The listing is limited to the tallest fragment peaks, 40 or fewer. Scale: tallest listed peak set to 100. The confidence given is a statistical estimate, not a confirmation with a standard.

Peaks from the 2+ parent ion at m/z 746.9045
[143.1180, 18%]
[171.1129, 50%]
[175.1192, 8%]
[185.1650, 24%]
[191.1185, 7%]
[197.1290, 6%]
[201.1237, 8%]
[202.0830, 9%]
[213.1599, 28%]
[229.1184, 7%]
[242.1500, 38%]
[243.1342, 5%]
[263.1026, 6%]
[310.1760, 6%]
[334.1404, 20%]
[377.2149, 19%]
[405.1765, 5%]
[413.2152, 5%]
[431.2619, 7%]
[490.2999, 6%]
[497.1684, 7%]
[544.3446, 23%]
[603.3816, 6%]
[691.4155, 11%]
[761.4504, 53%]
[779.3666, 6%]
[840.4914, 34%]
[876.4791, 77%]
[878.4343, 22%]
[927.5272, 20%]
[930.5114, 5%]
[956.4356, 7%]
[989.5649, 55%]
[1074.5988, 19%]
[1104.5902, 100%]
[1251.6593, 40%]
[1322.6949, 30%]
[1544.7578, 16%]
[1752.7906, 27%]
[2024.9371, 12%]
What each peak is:
y1	175.12
y3	377.21
y4	490.30
y5	603.38
y7	761.45
y8	876.48
y9	989.56
y10	1104.59
y11	1251.66
y12	1322.69
b2	171.11
b3	242.15
a2	143.12
internal DL-CO	201.12
internal DL	229.12
internal FD	263.10
internal AFD	334.14
internal AAFD	405.18
Peptide: VAAFDLDGTLITTR 99%
Molecular formula: C66H109N17O22
Monoisotopic mass: 1491.7933 Da
Precursor error: +0.8 ppm
Explained intensity: 64%
Bond coverage: 10 of 13
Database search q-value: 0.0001
From protein: Bifunctional polynucleotide phosphatase/kinase (Pnkp, Q9JLV6)
Location: 166-179
Measured neutral mass: 1491.794 Da

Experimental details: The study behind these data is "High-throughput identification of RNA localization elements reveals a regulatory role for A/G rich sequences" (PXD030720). The sample under study is from Mus musculus. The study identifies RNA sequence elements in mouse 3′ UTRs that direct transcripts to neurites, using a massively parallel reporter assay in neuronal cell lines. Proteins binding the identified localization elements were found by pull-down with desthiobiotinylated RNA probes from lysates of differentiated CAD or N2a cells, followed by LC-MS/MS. Sample conditions: material: RNA pull-down eluate from differentiated neuronal cell lysate; extract: desthiobiotinylated RNA affinity purification. Protease used: trypsin. Instrument: Q Exactive HF. Processing: isotope clusters collapsed and converted to charge 1; other peaks left as measured.